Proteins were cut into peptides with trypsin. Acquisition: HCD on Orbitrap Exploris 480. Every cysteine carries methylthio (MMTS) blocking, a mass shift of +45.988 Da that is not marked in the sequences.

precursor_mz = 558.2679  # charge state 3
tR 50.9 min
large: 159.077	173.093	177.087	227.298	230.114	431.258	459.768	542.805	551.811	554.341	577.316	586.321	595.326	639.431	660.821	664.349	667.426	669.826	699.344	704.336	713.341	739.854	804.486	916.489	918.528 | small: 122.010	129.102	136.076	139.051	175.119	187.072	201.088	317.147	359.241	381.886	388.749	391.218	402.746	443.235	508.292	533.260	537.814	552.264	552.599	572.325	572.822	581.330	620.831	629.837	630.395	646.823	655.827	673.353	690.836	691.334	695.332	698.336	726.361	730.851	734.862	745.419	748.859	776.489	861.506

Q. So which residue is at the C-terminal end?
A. That is glycine (G).

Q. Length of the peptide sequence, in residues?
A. 17 residues in total.

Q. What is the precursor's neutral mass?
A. The m/z less the proton mass (1.00728), all multiplied by 3, is 1671.782 Da.

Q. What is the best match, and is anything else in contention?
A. RVLGQLHGGPSSCSATG
ID confidence: firm, 99%
Alternatives: nothing close

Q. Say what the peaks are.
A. y2-H2O 159.077, internal-AT 173.093, y2 177.087, y3-H2O 230.114, y4-H2O 317.147, b7++ 402.746, b8++ 431.258, b9++ 459.768, b10++ 508.292, b11-H2O++ 542.805, b11++ 551.811, precursor-H2O+++ 552.264, precursor-H2O+++ isotope 552.599, b5 554.341, b12-H2O++ 586.321, b12++ 595.326, a6 639.431, b13-H2O++ 660.821, b6 667.426, b13++ 669.826, b14-H2O++ 704.336, b14++ 713.341, b15-H2O++ 739.854, b15++ 748.859, a7 776.489, b7 804.486, b8 861.506, b9 918.528